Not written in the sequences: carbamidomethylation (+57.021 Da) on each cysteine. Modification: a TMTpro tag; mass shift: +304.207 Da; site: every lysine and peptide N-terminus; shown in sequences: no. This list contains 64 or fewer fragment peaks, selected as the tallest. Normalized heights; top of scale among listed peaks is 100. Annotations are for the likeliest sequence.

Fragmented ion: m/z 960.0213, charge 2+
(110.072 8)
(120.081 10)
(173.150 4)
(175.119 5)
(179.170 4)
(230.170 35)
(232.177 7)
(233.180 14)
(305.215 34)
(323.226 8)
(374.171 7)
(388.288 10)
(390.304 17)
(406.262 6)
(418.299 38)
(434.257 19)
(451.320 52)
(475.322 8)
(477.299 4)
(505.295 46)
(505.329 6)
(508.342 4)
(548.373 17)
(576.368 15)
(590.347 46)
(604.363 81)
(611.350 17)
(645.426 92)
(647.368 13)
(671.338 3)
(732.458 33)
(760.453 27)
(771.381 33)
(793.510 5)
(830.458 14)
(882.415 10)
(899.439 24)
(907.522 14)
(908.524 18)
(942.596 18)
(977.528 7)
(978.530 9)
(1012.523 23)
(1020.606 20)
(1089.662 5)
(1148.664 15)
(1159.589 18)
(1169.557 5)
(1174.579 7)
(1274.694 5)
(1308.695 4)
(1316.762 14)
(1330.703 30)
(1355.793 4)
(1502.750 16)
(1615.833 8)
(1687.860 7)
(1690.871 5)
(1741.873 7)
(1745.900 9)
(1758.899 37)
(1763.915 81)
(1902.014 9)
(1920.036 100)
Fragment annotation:
| m/z | ion |
|---|---|
| 451.320 | y1 |
| 611.350 | y2 |
| 771.381 | y3 |
| 899.439 | y4 |
| 1012.523 | y5 |
| 1159.589 | y6 |
| 418.299 | b1 |
| 475.322 | b2 |
| 590.347 | b3 |
| 647.368 | b4 |
| 760.453 | b5 |
| 907.522 | b6 |
| 1020.606 | b7 |
| 1148.664 | b8 |
| 1308.695 | b9 |
| 882.415 | y4-NH3 |
| 390.304 | a1 |
| 732.458 | a5 |
| 120.081 | imm. F |
| 305.215 | cleaved tag |
Matches:
* LGDGLFLQCCK - 99%
Error: -1.1 ppm
Protein: Isocitrate dehydrogenase [NAD] subunit, mitochondrial (IDH3G, A0A9F2KTH4)
Location: 223-233
Organism: Python bivittatus
Measured neutral mass: 1918.028 Da

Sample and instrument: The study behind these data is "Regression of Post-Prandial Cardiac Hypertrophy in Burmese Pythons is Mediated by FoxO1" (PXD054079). The sample was obtained from Python bivittatus. Experimental condition: material: heart ventricle tissue; mixed: pooled feeding timepoints (TMT multiplex). Digested with trypsin. Mass spectrometer: Q Exactive HF-X. The peak lists were processed by MaxQuant, which moves fragments of known charge to their 1+ m/z.